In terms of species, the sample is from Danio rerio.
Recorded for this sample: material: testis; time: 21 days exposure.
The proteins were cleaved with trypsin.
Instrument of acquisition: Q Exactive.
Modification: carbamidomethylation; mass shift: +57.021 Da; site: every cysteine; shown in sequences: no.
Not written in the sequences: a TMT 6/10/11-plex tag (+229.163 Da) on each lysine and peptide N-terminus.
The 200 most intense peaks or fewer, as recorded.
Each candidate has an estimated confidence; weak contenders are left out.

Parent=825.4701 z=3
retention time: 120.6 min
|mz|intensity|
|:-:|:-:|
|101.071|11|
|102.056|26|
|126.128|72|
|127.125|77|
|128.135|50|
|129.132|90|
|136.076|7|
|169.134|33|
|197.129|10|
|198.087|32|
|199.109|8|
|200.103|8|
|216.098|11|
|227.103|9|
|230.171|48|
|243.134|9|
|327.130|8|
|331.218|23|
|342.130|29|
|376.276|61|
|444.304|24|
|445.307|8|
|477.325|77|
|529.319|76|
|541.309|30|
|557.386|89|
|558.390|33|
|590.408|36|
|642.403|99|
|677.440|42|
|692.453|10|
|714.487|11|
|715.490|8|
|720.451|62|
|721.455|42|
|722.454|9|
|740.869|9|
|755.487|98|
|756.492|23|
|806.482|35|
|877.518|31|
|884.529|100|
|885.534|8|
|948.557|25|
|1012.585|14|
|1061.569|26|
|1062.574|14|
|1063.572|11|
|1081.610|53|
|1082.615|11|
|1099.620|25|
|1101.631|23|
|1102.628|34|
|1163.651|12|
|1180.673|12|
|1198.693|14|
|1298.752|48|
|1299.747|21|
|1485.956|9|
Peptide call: IADLLEQSVLSQAAESLTK
Confidence: very strong
Not ruled out: n/a
PTMs: only the fixed ones | Theoretical neutral mass: 2473.4045 Da | Bond coverage: 15 of 18 | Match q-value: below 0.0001 | Protein match: BH3 interacting domain death agonist isoform X1 (bida, A0AC58HTK3) | Taxon: Danio rerio | Residues the ladder does not order: I1-D3, S11-Q12
Interpreted peaks:
- imm Q, 101.07
- imm E, 102.06
- reporter ion, 126.13
- reporter ion, 127.13
- reporter ion, 128.14
- reporter ion, 129.13
- int QS-18, 198.09
- int QA, 200.10
- int QS, 216.10
- whole tag, 230.17
- int LE, 243.13
- y1, 376.28
- y2, 477.33
- b3, 529.32
- y3, 590.41
- b4, 642.40
- y4, 677.44
- b5, 755.49
- b5 M+1, 756.49
- y5, 806.48
- y6, 877.52
- b6, 884.53
- b6 M+1, 885.53
- y7, 948.56
- b7, 1012.59
- b8-18, 1081.61
- b8-18 M+1, 1082.62
- b8, 1099.62
- y9, 1163.65
- b9-18, 1180.67
- b9, 1198.69